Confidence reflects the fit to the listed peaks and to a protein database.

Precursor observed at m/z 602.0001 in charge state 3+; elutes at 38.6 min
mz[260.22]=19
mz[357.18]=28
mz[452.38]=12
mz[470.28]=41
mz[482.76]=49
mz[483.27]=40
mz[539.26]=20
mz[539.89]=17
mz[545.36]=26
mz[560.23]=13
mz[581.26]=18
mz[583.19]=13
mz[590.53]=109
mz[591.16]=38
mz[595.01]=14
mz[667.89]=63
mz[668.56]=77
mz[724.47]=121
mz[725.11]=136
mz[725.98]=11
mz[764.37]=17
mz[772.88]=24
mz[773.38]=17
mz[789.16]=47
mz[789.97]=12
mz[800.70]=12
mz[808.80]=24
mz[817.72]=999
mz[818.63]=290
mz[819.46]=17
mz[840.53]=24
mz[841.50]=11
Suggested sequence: GLGELQELYLKGNELK
Probability: 99%
Mods: none; Chemical formula: C81H134N20O26; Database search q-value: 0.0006; Organism: Homo sapiens; Order taken from the database: G1-L2, Q6-E7, Y9-E14, L15-K16
Peak assignments:
mz,ion
357.18,b4
470.28,b5
482.76,y8 2+
539.26,y9 2+
667.89,y11 2+
724.47,y12 2+
772.88,b14 2+
789.16,y13 2+
817.72,y14 2+
840.53,b8
841.50,b8 isotope

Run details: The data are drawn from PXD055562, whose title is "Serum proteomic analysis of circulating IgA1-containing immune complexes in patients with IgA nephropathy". Species: Homo sapiens. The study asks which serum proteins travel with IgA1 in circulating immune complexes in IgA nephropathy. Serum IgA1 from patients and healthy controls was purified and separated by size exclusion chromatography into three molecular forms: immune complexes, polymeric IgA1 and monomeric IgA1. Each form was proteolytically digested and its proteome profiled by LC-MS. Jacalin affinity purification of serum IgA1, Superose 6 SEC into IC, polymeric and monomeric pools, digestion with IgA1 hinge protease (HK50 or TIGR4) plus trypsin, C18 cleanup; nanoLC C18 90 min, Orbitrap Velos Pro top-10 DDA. Sample conditions: material: blood serum; extract: polymeric IgA1 fraction. Protease: trypsin. Instrument: LTQ Orbitrap Velos. The fragment scans are low resolution (about ±0.5 m/z).